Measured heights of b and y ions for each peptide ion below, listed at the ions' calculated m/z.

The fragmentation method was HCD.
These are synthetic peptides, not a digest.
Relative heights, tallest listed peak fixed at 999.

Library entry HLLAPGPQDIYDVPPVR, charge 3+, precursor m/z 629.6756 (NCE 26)
175.119	80	y1
234.650	230	y4++
251.150	90	b2
284.184	40	y5++
343.703	30	b7++
364.234	90	b3
371.240	70	y3
407.732	80	b8++
423.229	40	y7++
435.271	659	b4
465.246	390	b9++
468.293	999	y4
521.788	110	b10++
532.324	20	b5
567.361	330	y5
589.346	320	b6
603.319	50	b11++
649.841	60	y11++
660.833	20	b12++
682.388	549	y6
710.367	60	b13++
726.878	80	y13++
762.396	10	y14++
814.457	80	b8
845.452	849	y7
929.484	519	b9
958.536	70	y8
1042.568	240	b10
1073.563	130	y9
1205.631	10	b11
1320.658	100	b12
1419.727	60	b13

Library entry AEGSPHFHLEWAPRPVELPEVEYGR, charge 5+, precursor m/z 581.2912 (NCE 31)
175.119	180	y1
198.106	20	y3++
201.087	270	b2
232.140	190	y2
258.108	70	b3
312.161	50	y5++
345.140	60	b4
395.204	769	y3
425.209	310	y7++
432.193	20	b8++
524.246	999	y4
553.257	100	b10++
623.315	589	y5
646.296	70	b11++
647.652	340	b17+++
681.815	40	b12++
685.346	180	b18+++
722.383	80	y12++
752.357	240	y6
770.910	220	y13++
806.428	110	y14++
849.410	210	y7
853.436	30	y21+++
856.918	30	b15++
863.379	60	b8
899.468	130	y15++
906.452	40	b16++
962.494	60	y8
970.974	659	b17++
976.464	50	b9
1027.516	390	b18++
1140.563	60	b20++

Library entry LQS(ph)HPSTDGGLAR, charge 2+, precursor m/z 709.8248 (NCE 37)
175.119	110	y1
242.150	40	b2
246.156	20	y2
409.148	10	b3
437.225	40	y9++
473.283	330	y5
505.754	30	y10++
588.310	40	y6
689.358	50	y7
776.390	130	y8
873.442	999	y9
1010.501	50	y10

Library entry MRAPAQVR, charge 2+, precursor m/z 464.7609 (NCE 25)
175.119	749	y1
274.187	42	y2
285.672	62	y5++
288.149	364	b2
328.171	135	b6++
359.186	114	b3
377.705	73	b7++
399.241	62	y7++
527.276	73	b5
570.336	552	y5
641.373	999	y6
655.334	375	b6
754.403	583	b7

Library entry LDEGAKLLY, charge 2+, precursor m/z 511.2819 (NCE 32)
182.081	999	y1
229.118	669	b2
295.165	150	y2
358.161	40	b3
415.182	30	b4
486.219	90	b5
536.344	130	y4
607.381	50	y5
614.314	490	b6
664.403	260	y6
727.398	809	b7
793.445	270	y7
840.483	170	b8
908.472	390	y8

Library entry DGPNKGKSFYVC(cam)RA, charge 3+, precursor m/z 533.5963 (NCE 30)
173.056	80	b2
246.156	30	y2
253.131	50	y4++
270.108	20	b3
334.663	100	y5++
349.185	30	b7++
384.151	20	b4
392.701	90	b8++
406.187	519	y3
408.197	90	y6++
466.235	110	b9++
505.255	999	y4
512.246	30	b5
515.761	30	y8++
544.271	110	y9++
547.767	50	b10++
569.268	60	b6
608.319	100	y10++
665.340	100	y11++
668.318	859	y5
697.363	130	b7
713.867	100	y12++
784.395	30	b8
815.387	170	y6
902.419	150	y7
931.463	20	b9
1087.535	30	y9